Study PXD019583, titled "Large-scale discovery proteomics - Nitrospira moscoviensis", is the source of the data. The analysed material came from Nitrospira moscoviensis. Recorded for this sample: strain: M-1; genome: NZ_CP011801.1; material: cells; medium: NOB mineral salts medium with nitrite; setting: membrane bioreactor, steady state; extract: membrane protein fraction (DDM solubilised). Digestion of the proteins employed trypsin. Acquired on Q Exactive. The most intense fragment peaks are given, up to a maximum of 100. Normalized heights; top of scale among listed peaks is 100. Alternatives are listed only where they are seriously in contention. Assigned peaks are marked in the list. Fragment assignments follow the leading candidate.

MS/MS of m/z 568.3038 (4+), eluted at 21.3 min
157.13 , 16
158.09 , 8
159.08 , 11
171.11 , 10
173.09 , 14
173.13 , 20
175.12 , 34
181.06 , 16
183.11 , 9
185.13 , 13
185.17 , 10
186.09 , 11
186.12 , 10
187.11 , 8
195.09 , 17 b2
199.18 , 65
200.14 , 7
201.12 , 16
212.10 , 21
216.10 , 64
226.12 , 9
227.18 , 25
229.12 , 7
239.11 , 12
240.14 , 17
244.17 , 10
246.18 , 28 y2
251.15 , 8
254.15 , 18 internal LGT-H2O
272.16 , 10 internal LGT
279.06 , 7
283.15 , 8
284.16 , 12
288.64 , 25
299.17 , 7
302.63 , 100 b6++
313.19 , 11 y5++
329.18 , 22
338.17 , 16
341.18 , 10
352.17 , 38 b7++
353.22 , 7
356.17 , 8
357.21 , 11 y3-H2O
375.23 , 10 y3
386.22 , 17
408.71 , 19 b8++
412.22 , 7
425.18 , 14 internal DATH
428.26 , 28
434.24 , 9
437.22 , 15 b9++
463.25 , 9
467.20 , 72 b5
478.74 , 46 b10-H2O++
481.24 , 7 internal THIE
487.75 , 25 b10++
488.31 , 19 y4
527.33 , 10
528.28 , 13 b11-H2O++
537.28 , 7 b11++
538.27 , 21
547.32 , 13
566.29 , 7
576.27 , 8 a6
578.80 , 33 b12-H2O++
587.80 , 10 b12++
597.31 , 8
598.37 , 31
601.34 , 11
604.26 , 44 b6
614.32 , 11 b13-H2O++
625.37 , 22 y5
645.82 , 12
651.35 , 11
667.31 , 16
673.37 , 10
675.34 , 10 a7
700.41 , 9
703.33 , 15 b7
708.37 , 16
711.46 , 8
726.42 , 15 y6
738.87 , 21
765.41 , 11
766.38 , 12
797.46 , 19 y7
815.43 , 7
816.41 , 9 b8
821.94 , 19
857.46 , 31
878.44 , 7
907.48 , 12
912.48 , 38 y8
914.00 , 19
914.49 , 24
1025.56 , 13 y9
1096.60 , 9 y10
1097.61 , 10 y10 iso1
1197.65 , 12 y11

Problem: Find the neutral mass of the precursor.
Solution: With 1.00728 as the proton mass, (m/z − 1.00728) × 4 = 2269.186 Da.

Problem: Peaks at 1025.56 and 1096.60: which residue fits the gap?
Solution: gap=71.04; residue=alanine (A); residue mass=71.04

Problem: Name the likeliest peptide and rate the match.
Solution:
  HGSGQHVLGTVTAIDATHIEVK: very strong, 99%